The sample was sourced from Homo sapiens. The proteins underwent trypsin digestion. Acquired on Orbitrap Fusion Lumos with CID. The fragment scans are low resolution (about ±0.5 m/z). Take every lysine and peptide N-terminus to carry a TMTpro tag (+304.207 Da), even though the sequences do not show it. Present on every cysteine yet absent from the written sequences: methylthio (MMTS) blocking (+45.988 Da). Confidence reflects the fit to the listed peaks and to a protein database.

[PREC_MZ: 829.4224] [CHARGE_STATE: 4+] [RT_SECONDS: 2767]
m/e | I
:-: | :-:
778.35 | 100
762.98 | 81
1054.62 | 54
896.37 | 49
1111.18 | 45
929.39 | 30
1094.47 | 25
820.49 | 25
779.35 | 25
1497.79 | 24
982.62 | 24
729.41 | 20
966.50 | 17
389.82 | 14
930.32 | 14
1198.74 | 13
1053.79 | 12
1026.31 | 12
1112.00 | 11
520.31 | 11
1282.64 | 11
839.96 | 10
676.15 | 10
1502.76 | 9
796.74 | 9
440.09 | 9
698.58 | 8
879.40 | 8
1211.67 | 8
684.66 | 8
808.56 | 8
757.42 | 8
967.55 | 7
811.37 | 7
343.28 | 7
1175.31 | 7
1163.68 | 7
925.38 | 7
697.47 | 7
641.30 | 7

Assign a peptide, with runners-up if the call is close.
QSPPLPGREEEPGLGDSGIQSTPGSGHAPR, 0.99

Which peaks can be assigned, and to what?
- y3 +APR, 343.28
- y8, 778.35
- y8²⁺, 389.82
- y9 +T, 879.40
- y9²⁺, 440.09
- y10 +S, 966.50
- y11 +Q, 1094.47
- b2 +QS, 520.31
- b10²⁺, 698.58
- b12²⁺ +EP, 811.37
- b13²⁺ +G, 839.96
- b15²⁺ +LG, 925.38
- b16²⁺ +D, 982.62
- b17²⁺ +S, 1026.31
- b18²⁺ +G, 1054.62
- b19²⁺ +I, 1111.18
- b20²⁺ +Q, 1175.31
- b4-NH3, 697.47
- y19²⁺ or b14²⁺, 896.37
- y8 isotope, 779.35
- y10 isotope, 967.55